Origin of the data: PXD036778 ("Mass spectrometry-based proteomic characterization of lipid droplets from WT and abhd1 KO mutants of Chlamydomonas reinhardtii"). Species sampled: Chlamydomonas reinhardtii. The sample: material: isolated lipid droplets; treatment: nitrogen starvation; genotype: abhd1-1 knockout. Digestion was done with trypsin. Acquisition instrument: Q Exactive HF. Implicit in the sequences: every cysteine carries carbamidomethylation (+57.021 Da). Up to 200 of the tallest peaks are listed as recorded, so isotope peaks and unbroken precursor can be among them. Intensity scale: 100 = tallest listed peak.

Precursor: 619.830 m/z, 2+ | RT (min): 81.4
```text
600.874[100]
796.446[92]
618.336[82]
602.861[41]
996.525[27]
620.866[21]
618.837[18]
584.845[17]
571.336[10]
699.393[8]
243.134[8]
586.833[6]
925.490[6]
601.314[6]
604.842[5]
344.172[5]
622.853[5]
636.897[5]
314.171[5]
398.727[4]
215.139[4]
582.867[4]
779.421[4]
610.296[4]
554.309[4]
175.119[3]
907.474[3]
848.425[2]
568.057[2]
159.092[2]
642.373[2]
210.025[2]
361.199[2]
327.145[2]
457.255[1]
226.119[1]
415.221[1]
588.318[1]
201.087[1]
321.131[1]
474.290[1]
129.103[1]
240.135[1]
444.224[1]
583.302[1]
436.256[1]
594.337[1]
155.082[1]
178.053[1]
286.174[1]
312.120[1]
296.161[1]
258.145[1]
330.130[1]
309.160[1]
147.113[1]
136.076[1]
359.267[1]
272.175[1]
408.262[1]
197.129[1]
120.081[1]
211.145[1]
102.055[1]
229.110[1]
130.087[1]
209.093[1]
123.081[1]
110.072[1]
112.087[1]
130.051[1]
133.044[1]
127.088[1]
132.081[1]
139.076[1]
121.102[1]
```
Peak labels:
| m/z | ion |
|---|---|
| 175.119 | y_1 |
| 361.199 | y_2 |
| 571.336 | y_4 |
| 642.373 | y_5 |
| 699.393 | y_6 |
| 796.446 | y_7 |
| 398.727 | y_7 2+ |
| 925.490 | y_8 |
| 996.525 | y_9 |
| 243.134 | b_2 |
| 314.171 | b_3 |
| 344.172 | y_2-NH3 |
| 457.255 | y_3-NH3 |
| 554.309 | y_4-NH3 |
| 779.421 | y_7-NH3 |
| 907.474 | y_8-H2O |
| 296.161 | b_3-H2O |
| 215.139 | a_2 |
| 286.174 | a_3 |
| 127.088 | internal-PG-CO |
| 155.082 | internal-PG |
| 201.087 | internal-EA |
| 211.145 | internal-PL |
| 226.119 | internal-PGA |
| 312.120 | internal-EAE-H2O |
| 330.130 | internal-EAE |
| 436.256 | internal-PGAPL |
| 102.055 | immonium E |
| 112.087 | immonium R-NH3 |
| 159.092 | immonium W |
Sequence: LEAEPGAPLWR
Est. probability: 0.99
Also possible: n/a
PTMs: none
Chemical formula: C57H87N15O16
Matched intensity: 37%
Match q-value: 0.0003
Protein: Phospholipid/glycerol acyltransferase domain-containing protein (CHLRE_10g460350v5, A0A2K3DBU6)
Residues: 469-479
Organism: Chlamydomonas reinhardtii
Precursor neutral mass: 1237.645 Da